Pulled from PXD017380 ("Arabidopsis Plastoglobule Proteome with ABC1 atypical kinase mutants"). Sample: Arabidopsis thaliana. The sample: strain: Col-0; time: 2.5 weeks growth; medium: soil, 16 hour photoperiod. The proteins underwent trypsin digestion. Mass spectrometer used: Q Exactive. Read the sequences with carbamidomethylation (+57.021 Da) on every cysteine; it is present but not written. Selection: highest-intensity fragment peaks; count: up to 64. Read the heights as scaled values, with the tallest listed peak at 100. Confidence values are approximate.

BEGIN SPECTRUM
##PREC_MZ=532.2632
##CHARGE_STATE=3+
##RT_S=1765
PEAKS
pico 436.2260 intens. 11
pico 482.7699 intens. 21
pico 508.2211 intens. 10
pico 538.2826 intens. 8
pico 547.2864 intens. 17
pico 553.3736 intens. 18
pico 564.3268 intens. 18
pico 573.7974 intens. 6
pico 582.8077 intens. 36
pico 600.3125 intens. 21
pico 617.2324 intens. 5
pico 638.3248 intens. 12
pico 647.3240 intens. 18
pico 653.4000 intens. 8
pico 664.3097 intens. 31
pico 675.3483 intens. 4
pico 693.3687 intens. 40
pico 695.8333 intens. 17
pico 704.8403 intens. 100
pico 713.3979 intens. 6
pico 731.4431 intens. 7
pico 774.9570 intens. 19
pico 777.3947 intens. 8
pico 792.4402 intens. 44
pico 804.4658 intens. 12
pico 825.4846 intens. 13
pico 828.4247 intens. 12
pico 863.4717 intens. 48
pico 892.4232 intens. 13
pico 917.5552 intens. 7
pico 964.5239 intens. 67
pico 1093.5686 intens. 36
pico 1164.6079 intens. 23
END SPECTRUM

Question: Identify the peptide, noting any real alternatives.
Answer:
  SVDEAETAVEKFNR (prob. 99%)

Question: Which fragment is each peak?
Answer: y3 = 436.2260, y8(2+) = 482.7699, y9-H2O(2+) = 538.2826, y9(2+) = 547.2864, y4 = 564.3268, y10-H2O(2+) = 573.7974, y10(2+) = 582.8077, y11-H2O(2+) = 638.3248, y11(2+) = 647.3240, y5-H2O = 675.3483, y5 = 693.3687, y12-H2O(2+) = 695.8333, y12(2+) = 704.8403, y6 = 792.4402, y7 = 863.4717, y8 = 964.5239, y9 = 1093.5686, y10 = 1164.6079

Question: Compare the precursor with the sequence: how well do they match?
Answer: The mass error is +2.7 ppm, as the calculated m/z is 532.2618.